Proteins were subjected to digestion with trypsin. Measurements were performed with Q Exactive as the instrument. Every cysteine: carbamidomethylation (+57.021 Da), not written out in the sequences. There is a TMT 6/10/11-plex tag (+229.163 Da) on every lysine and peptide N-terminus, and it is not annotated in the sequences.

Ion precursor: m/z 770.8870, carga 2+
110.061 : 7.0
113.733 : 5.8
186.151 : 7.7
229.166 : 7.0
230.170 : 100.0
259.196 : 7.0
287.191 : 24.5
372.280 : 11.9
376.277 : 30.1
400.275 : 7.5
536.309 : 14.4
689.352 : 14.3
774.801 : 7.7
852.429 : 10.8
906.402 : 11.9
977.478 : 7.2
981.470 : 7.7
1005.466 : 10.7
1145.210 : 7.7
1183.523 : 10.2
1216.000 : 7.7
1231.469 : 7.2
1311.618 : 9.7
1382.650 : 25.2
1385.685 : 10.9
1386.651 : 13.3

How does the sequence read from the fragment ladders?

The 2+ precursor at m/z 770.8870 corresponds to a neutral mass of 1539.759 Da.

y ions read from the C-terminal end; the starting point is water plus a proton (19.018):
y1 376.277: +357.259 = K(+229.16)
y2 536.309: +160.032 = C(+57.02)
y? 852.429: +316.120 = possibly C(+57.02) + R
y? 981.470: +129.041 = E
Final y -> MH+: 559.30 = a gap that this step does not resolve

The b series is read from the N-terminus and starts from a proton (1.007):
b1 287.191: +286.184 = G with the terminal +229.16
b2 400.275: +113.084 = L/I
b4 689.352: +289.077 = possibly C(+57.02) + E
b6 906.402: +217.050 = possibly C(+57.02) + G
b7 1005.466: +99.064 = V
What remains between the final b ion and the whole peptide (MH+, less water)? 517.29 = possibly C(+57.02) + K(+229.16)

Given the precursor mass, the b ion at 400.275 and the y ion at 981.470 break bonds that are 160.03 apart: C(+57.02)

Together the steps give GLCE(217.050 Da)VCK, with each open stretch written as its mass. I and L are not distinguished.

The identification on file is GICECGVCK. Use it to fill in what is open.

C(cam)G accounts for the 217.050 gap (calc. 217.052).
Its calculated mass is 1539.761 Da, and the precursor gives 1539.759.

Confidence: 0.99
Peak labels: 230.17 = whole tag; 259.20 = a1; 287.19 = b1; 372.28 = a2; 376.28 = y1; 400.28 = b2; 536.31 = y2; 689.35 = b4; 852.43 = y5; 906.40 = b6; 977.48 = a7; 981.47 = y6; 1005.47 = b7